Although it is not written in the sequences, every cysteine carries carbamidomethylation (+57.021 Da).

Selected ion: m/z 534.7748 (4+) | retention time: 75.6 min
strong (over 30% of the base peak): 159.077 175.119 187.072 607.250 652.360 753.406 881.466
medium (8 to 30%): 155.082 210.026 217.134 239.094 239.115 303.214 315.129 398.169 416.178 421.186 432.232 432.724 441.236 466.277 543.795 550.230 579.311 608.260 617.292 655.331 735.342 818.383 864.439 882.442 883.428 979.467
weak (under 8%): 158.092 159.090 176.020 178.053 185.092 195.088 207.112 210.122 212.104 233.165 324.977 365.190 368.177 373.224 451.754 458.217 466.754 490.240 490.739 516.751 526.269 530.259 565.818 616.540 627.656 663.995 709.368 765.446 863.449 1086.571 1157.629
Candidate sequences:
#1 GPTHGRVPGINAPFKGEMDR - 90%
Modified residues: none | Calculated mass: 2135.0694 Da | Precursor mass error: +0.3 ppm | Matched intensity: 38% | Source protein: Enoyl-CoA hydratase/isomerase domain-containing protein (LtaPh_3633800, A0A640KUU3) | Location: 207-226 | Protein's organism: Leishmania tarentolae | Order not shown by the fragments: G1-P2, H4-N11, P13-F14, M18-D19
Annotated peaks:
  155.082 b2
  158.092 y1-NH3
  175.119 y1
  368.177 y6^2
  373.224 int. PFK
  421.186 y3
  490.240 y8^2
  490.739 y8^2 M+1
  516.751 y9-H2O^2
  543.795 b11^2
  550.230 y4
  579.311 b12^2
  607.250 y5
  627.656 y17^3
  735.342 y6
  863.449 y16-H2O^2
  979.467 y8
  1086.571 b11
  1157.629 b12

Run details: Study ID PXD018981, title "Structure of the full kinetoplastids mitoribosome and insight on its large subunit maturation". Organisms in this study: Leishmania tarentolae and Trypanosoma cruzi cruzi. The proteins underwent trypsin digestion. Instrument of acquisition: Q Exactive.